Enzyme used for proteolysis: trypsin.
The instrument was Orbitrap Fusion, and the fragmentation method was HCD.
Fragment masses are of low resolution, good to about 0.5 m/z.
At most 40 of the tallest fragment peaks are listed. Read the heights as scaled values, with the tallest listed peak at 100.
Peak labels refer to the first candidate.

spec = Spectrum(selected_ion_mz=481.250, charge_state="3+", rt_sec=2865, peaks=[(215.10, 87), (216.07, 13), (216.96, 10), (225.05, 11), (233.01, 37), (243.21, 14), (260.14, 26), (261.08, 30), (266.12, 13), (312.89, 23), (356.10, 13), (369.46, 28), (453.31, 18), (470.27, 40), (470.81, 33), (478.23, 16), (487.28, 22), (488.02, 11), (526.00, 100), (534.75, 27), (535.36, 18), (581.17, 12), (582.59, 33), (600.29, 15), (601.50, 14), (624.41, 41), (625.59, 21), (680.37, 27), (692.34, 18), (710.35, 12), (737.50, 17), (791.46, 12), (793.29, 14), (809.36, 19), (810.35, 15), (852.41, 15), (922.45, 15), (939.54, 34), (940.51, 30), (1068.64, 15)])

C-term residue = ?
Lysine (K)

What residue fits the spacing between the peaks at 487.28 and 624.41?
Between the peaks lies a gap of 137.13, matching histidine (H), for which the residue mass is 137.06.

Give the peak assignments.
260.14 is y2 +IK, 487.28 is y4 +QV, 624.41 is y5 +H, 312.89 is y5²⁺, 737.50 is y6 +L, 369.46 is y6²⁺, 852.41 is y7 +D, 939.54 is y8 +S, 470.27 is y8²⁺, 1068.64 is y9 +E, 534.75 is y9²⁺, 600.29 is y10²⁺ +M, 478.23 is b8²⁺, 526.00 is y9-H2O²⁺, 225.05 is b2-H2O, 356.10 is b3-H2O, 215.10 is a2, 243.21 is b2 or y2-NH3, 625.59 is y5 iso1

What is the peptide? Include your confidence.
ELMESDLHQVIK
Confidence: confident
Could also be: none